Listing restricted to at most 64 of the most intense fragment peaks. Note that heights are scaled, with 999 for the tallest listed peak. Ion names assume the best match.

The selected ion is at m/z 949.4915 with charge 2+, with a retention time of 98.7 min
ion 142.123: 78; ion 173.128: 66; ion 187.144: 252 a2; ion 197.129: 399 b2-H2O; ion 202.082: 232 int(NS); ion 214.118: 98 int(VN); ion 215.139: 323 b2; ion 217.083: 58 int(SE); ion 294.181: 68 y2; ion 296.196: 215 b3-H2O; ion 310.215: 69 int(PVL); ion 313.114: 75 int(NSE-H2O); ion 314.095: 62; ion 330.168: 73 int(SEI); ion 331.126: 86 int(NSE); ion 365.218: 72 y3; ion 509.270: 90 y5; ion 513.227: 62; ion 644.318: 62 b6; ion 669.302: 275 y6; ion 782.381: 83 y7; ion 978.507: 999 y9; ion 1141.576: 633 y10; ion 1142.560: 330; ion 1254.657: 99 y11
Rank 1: LTVNSEIYPVLC(+57.02)GSAFK (0.99)
Monoisotopic mass: 1896.9655 Da
Error: +1.5 ppm
Measured neutral mass: 1896.968 Da
Residues whose order the peaks leave open: L1-T2, V3-E6, P9-V10, G13-S14, F16-K17

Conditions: Cleavage enzyme: trypsin. The mass spectrometer was Q Exactive HF.